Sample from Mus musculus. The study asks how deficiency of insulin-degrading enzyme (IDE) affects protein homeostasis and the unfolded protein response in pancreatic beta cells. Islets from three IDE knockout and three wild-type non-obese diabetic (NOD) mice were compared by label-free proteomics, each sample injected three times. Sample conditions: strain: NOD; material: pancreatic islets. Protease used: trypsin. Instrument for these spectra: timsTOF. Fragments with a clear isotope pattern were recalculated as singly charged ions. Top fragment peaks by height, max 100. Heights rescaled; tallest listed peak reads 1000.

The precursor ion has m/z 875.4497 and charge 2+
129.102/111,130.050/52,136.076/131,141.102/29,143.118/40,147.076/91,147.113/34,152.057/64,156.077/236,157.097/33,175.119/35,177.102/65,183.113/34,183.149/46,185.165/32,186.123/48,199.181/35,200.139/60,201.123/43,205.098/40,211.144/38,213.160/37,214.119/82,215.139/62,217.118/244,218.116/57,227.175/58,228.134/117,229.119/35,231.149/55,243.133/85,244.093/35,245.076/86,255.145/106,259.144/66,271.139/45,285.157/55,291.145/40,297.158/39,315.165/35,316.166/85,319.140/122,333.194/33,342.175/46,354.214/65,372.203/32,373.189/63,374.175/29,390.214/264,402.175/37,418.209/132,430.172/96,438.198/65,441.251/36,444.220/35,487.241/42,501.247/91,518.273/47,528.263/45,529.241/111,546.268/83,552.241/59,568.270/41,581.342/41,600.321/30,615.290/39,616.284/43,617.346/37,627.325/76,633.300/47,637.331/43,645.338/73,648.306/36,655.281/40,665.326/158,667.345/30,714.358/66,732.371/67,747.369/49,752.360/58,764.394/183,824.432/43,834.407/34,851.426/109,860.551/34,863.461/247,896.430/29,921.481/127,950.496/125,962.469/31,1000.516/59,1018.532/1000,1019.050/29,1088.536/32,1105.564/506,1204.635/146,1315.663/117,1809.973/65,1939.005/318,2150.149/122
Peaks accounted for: GV-CO internal (129.102); y1 (156.077); GV internal (157.097); a2 (177.102); IV-CO internal (185.165); VQ-CO internal (200.139); b2 (205.098); IV internal (213.160); GGV internal (214.119); VQ internal (228.134); NE internal (244.093); y2 (255.145); GVQ internal (285.157); a4 (291.145); QVS-H2O internal (297.158); QVS internal (315.165); b4 (319.140); y3 (354.214); a5 (390.214); b5 (418.209); PPNE internal (438.198); a6 (518.273); b6-NH3 (529.241); b6 (546.268); PPNEN internal (552.241); PNENI internal (568.270); y5 (581.342); a7 (617.346); b7-H2O (627.325); b7 (645.338); PPNENI internal (665.326); PNENIV internal (667.345); b8-H2O (714.358); b8 (732.371); y15-H2O++ (764.394); y7 (824.432); y8 (921.481); y9-H2O (1000.516); y9 (1018.532); y10-NH3 (1088.536); y10 (1105.564); y11 (1204.635); y12-NH3 (1315.663)
Possible peptides: {"GFGGVQVSPPNENIVVH": "high"}
Formula: C78H120N22O24
Calculated mass: 1748.8846 Da
Cleavages seen: 12 of 16
Taxon: Mus musculus
Measured neutral mass: 1748.885 Da
Specificity: one end was not made by the enzyme
Order not fixed by the main ion series: G1-F2, N11-E12, N13-I14